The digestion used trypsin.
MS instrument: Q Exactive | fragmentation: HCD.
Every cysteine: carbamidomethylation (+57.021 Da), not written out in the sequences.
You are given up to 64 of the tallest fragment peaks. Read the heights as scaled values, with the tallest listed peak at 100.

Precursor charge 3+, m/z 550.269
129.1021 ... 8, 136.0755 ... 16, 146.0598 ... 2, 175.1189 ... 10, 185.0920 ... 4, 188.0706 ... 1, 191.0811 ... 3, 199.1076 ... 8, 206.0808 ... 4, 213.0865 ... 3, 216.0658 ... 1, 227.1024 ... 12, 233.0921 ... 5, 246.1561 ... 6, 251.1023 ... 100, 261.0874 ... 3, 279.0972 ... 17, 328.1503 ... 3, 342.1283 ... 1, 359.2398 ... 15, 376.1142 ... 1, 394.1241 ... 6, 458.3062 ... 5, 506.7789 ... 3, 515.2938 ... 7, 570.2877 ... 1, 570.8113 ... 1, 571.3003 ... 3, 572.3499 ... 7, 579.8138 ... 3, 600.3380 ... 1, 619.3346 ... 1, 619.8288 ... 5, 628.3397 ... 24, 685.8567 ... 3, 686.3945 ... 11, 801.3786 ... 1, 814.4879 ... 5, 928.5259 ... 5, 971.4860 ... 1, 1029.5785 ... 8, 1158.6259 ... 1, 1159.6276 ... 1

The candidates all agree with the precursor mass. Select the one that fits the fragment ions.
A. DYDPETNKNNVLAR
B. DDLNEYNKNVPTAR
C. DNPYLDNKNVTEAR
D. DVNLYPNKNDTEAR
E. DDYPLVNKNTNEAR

Final answer: A, DYDPETNKNNVLAR. How many b and y ions match? 16 for A, 2 for B, 3 for C, 2 for D and 6 for E.

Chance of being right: 0.99
Explained peaks: 175.12 = y1, 246.16 = y2, 359.24 = y3, 458.31 = y4, 572.35 = y5, 686.39 = y6, 814.49 = y7, 928.53 = y8, 1029.58 = y9, 515.29 = y9^2+, 1158.63 = y10, 579.81 = y10^2+, 628.34 = y11^2+, 685.86 = y12^2+, 279.10 = b2, 394.12 = b3, 506.78 = y9-17^2+, 570.81 = y10-18^2+, 571.30 = y10-17^2+, 619.33 = y11-18^2+, 619.83 = y11-17^2+, 261.09 = b2-18, 376.11 = b3-18, 251.10 = a2, 185.09 = internal DP-28, 199.11 = internal PE-28, 213.09 = internal DP, 227.10 = internal PE, 328.15 = internal PET, 342.13 = internal DPE, 570.29 = internal PETNK, 136.08 = Imm-Y, 1159.63 = y10 13C